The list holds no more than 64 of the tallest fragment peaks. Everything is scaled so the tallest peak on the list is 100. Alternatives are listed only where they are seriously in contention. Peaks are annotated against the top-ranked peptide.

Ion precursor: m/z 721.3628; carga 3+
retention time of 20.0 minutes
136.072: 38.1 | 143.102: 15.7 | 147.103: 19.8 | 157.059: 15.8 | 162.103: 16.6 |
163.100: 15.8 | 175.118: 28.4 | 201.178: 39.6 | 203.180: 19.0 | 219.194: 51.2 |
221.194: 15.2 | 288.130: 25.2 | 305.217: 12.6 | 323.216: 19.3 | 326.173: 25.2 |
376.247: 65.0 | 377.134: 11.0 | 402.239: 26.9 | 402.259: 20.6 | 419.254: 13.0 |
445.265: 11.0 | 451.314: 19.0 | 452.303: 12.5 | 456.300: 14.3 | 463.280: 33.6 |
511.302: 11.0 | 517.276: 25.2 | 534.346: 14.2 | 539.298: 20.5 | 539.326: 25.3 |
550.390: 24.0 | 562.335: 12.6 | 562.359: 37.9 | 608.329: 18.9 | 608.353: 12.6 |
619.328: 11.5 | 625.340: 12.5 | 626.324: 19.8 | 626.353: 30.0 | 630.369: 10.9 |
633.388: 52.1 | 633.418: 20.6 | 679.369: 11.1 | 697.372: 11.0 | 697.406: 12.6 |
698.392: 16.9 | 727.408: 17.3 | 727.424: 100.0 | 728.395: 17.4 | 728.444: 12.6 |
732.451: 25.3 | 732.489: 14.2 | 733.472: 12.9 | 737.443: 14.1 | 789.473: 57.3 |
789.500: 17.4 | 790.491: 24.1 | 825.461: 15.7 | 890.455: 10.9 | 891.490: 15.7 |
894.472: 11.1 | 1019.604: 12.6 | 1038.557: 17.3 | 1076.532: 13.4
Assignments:
b1	376.247
b3	626.353
y1	175.118
y3	402.239
y4	517.276
b3-H2O	608.329
y6	727.408
y9	1076.532
b4-H2O	679.369
b6-H2O	894.472
b4	697.372
y5	630.369
Best match: [+304.2054]-AYSAQSSSDAYPIDINR
How sure: 99%
Modifications: an iTRAQ 8-plex tag on the N-terminus
Formula: C86[13C]7H144N25[15N]O33
Error: +3.3 ppm
Share of listed intensity explained: 19%
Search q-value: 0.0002
From protein: GDSL esterase/lipase (Ahy_B10g100545, A0A444WX35)
Protein positions: 349-365
Organism: Arachis hypogaea
Measured neutral mass: 2161.067 Da
Residues whose order the peaks leave open: Y2-S3, Q5-S8, D9-Y11, I15-N16

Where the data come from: The sample analysed here came from Arachis hypogaea. Recorded for this sample: run type: fraction series; material: shell; extract: high-pH reversed-phase peptide fraction; itraq channels: mixed treatment conditions. Digestion protease: trypsin. Acquired on TripleTOF 5600.